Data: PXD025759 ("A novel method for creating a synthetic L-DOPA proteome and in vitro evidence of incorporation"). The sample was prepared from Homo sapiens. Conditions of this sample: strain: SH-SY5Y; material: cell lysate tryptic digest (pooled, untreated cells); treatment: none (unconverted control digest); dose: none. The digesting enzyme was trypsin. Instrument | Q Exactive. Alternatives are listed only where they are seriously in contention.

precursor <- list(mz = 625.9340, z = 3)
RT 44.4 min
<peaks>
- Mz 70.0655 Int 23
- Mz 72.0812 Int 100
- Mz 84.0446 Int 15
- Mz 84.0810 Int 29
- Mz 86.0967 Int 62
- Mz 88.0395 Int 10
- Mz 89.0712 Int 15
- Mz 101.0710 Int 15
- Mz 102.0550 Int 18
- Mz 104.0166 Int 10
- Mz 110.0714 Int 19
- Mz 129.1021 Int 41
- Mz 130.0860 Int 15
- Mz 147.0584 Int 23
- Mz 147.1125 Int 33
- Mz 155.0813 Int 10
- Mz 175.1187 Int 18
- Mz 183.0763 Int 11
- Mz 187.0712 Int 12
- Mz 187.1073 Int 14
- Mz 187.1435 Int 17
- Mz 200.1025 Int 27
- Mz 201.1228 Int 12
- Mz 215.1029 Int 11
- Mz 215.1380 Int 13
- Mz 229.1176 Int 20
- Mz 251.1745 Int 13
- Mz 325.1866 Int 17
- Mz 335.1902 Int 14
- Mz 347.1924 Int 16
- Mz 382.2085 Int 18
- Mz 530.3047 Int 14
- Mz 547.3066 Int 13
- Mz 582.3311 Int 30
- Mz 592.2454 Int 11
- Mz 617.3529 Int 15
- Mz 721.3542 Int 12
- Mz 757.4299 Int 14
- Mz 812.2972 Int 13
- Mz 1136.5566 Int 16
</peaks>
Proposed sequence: EHGQC[Propionamide]ADVDEC[Propionamide]SLAEK
Posterior probability: 90%
Formula: C74H118N22O31S2
Share of listed intensity explained: 51%
Cleavages seen: 5 of 15
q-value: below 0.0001
Protein match: Protein disulfide isomerase CRELD2 (CRELD2, Q6UXH1)
Residues: 284-299
Species: Homo sapiens
Observed mass: 1874.780 Da
Ions assigned:
<peaks>
- Mz 70.0655 Int 23 unknown
- Mz 72.0812 Int 100 imm V
- Mz 84.0446 Int 15 imm E-H2O
- Mz 84.0810 Int 29 imm K-NH3
- Mz 86.0967 Int 62 imm L/I
- Mz 88.0395 Int 10 imm D
- Mz 89.0712 Int 15 unknown
- Mz 101.0710 Int 15 imm Q
- Mz 102.0550 Int 18 a1
- Mz 104.0166 Int 10 unknown
- Mz 110.0714 Int 19 imm H
- Mz 129.1021 Int 41 y1-H2O
- Mz 130.0860 Int 15 y1-NH3
- Mz 147.0584 Int 23 unknown
- Mz 147.1125 Int 33 y1
- Mz 155.0813 Int 10 unknown
- Mz 175.1187 Int 18 unknown
- Mz 183.0763 Int 11 unknown
- Mz 187.0712 Int 12 unknown
- Mz 187.1073 Int 14 unknown
- Mz 187.1435 Int 17 unknown
- Mz 200.1025 Int 27 unknown
- Mz 201.1228 Int 12 unknown
- Mz 215.1029 Int 11 unknown
- Mz 215.1380 Int 13 unknown
- Mz 229.1176 Int 20 unknown
- Mz 251.1745 Int 13 unknown
- Mz 325.1866 Int 17 unknown
- Mz 335.1902 Int 14 unknown
- Mz 347.1924 Int 16 y3
- Mz 382.2085 Int 18 unknown
- Mz 530.3047 Int 14 unknown
- Mz 547.3066 Int 13 y5
- Mz 582.3311 Int 30 unknown
- Mz 592.2454 Int 11 unknown
- Mz 617.3529 Int 15 unknown
- Mz 721.3542 Int 12 y6
- Mz 757.4299 Int 14 unknown
- Mz 812.2972 Int 13 b7
- Mz 1136.5566 Int 16 unknown
</peaks>